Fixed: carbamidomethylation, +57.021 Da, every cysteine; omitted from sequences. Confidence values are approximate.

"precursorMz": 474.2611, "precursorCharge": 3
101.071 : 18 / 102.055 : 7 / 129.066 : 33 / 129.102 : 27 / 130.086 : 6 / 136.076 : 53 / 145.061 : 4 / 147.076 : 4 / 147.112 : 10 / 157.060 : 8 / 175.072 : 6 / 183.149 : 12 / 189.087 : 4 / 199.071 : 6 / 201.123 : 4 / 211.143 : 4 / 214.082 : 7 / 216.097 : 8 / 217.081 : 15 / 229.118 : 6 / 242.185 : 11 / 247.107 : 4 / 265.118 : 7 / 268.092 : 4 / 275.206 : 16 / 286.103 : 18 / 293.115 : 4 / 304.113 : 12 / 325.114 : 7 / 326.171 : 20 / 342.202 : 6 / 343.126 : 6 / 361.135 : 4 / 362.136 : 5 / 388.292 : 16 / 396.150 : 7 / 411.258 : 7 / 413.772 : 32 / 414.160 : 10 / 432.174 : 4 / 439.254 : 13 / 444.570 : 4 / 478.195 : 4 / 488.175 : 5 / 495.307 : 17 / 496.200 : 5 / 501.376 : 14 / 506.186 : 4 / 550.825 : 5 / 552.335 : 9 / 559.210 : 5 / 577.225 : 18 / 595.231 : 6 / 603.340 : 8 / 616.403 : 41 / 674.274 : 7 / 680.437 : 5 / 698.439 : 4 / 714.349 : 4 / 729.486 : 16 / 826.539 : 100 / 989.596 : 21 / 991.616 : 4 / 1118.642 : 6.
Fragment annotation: 147.112 (y1 +K), 275.206 (y2 +K), 388.292 (y3 +L), 501.376 (y4 +I), 616.403 (y5 +D), 729.486 (y6 +I), 826.539 (y7 +P), 413.772 (y7(2+)), 989.596 (y8 +Y), 495.307 (y8(2+)), 1118.642 (y9 +E), 603.340 (y10(2+) +S), 129.066 (b2 +AG), 216.097 (b3 +S), 432.174 (b5 +SE), 595.231 (b6 +Y), 129.102 (y1-H2O), 130.086 (y1-NH3), 550.825 (y9-H2O(2+)), 414.160 (b5-H2O), 577.225 (b6-H2O), 674.274 (b7-H2O), 101.071 (a2), 145.061 (GS internal), 147.076 (SS-CO internal), 157.060 (SS-H2O internal), 175.072 (SS internal), 183.149 (PI-CO internal), 189.087 (SE-CO internal), 199.071 (SE-H2O internal), 201.123 (ID-CO internal), 211.143 (PI internal), 217.081 (SE internal), 229.118 (ID internal), 242.185 (LK internal), 265.118 (EY-CO internal), 286.103 (SSE-H2O internal), 293.115 (EY internal), 304.113 (SSE internal), 326.171 (PID internal), 342.202 (IDI internal), 361.135 (GSSE internal), 439.254 (PIDI internal), 552.335 (PIDIL internal), 680.437 (PIDILK internal), 102.055 (immonium E), 136.076 (immonium Y)
Proposed peptide: AGSSEYPIDILKK
Assignment confidence: firm, 99%
Mods: none; Elemental formula: C64H105N15O21; Calculated mass: 1419.7609 Da; Source protein: Oligopeptidase F (BATR1942_03410, A0ABM5LV82); Protein positions: 623-635; Species: Bacillus atrophaeus; Neutral mass: 1419.761 Da; Residues whose order the peaks leave open: A1-G2

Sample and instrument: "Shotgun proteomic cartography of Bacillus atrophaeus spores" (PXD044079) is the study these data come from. This sample is of Bacillus atrophaeus ATCC 9372 origin. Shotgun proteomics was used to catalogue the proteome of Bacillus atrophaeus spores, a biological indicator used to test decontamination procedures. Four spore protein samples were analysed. Cleaved with trypsin. Data were collected on Q Exactive HF.